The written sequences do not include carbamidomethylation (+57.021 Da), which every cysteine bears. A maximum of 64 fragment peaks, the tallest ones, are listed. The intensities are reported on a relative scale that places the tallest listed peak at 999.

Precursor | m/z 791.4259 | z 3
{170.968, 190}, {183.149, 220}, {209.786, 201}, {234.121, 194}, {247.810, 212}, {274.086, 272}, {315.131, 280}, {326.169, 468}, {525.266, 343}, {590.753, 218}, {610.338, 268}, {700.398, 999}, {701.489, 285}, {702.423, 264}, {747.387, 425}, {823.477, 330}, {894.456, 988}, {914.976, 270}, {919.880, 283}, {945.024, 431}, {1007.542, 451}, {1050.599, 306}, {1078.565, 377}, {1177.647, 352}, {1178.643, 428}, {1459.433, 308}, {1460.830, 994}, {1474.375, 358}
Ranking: {"[+43.0058]-ACPLDQAIGLLVAIFHKYSGR": "90%"}
Modifications: carbamylation on the N-terminus
Elemental formula: C107H170N30O29S
Matched intensity: 53%
Cleavages seen: 8 of 20
From protein: Protein S100-A6 (S100A6, P06703)
Position in protein: 2-22
Species: Homo sapiens
Measured neutral mass: 2371.256 Da
Labelled peaks:
| m/z | ion |
|---|---|
| 1460.83 | y13 |
| 894.46 | y7 |
| 326.17 | int PLD |
| 1007.54 | y8 |
| 1178.64 | y10 iso1 |
| 747.39 | y6 |
| 1078.57 | y9 |
| 1177.65 | y10 |
| 525.27 | int PLDQA |
| 315.13 | int DQA |
| 610.34 | y5 |
| 702.42 | y12++ |

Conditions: Species sampled: Homo sapiens. Recorded for this sample: material: extracellular vesicles from monocyte-derived macrophages. The protease used was trypsin. The data were collected using HCD fragmentation.